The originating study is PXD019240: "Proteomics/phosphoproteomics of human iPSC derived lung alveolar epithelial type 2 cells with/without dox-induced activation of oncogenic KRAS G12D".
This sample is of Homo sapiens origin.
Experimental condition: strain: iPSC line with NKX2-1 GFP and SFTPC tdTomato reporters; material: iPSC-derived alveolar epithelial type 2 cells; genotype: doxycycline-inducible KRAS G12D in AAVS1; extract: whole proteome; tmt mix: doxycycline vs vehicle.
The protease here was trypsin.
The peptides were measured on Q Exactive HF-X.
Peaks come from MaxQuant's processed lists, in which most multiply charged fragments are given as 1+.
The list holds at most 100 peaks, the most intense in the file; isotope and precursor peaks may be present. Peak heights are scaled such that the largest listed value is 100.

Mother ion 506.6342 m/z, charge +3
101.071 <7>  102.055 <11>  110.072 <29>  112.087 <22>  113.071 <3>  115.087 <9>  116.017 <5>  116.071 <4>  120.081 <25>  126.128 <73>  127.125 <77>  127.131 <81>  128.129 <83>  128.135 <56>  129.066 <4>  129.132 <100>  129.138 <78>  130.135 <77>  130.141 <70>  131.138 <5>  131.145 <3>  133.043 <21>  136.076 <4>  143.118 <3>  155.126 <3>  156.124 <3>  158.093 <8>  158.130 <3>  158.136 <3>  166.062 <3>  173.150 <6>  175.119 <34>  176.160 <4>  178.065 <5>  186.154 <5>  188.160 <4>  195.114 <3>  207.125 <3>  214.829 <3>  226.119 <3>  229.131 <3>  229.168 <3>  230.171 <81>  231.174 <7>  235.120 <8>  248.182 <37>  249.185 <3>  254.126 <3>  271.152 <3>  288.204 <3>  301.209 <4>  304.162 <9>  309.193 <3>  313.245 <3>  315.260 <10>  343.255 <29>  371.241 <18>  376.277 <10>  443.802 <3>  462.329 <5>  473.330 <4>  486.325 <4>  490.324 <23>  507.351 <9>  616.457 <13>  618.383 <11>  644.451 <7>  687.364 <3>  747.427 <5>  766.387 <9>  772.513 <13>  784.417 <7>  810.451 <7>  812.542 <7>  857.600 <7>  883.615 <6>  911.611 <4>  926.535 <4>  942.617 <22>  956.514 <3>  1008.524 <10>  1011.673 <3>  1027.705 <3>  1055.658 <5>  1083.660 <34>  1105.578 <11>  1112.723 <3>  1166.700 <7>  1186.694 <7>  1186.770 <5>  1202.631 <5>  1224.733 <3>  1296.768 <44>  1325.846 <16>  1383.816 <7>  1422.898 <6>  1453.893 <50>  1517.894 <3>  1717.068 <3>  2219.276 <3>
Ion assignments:
175.12: y1 +R
288.20: y2 +L
644.45: b2 +(tmt)-GK(tmt)
812.54: b4 +PA
911.61: b5 +V
1083.66: b7 +GD
158.09: y1-NH3
371.24: y3-CH4SO
810.45: y8-CH4SO
1166.70: b8-CH4SO
616.46: a2
883.62: a5
1055.66: a7
1517.89: prec
112.09: imm. R-NH3
230.17: tag ion
126.13: tag reporter
127.13: tag reporter
127.13: tag reporter
128.13: tag reporter
128.14: tag reporter
129.13: tag reporter
129.14: tag reporter
130.14: tag reporter
130.14: tag reporter
131.14: tag reporter
131.15: tag reporter
231.17: tag ion iso1
Possible peptides:
#1 (tmt)-GK(tmt)PAVGDM(ox)LR	probable
PTMs: a TMT 6/10/11-plex tag on the N-terminus, a TMT 6/10/11-plex tag on K2 and oxidation on M8 | Formula: C60[13C]8H118N16[15N]2O18S | Calculated mass: 1516.8801 Da | Precursor mass error: +0.4 ppm | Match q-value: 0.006 | Observed mass: 1516.881 Da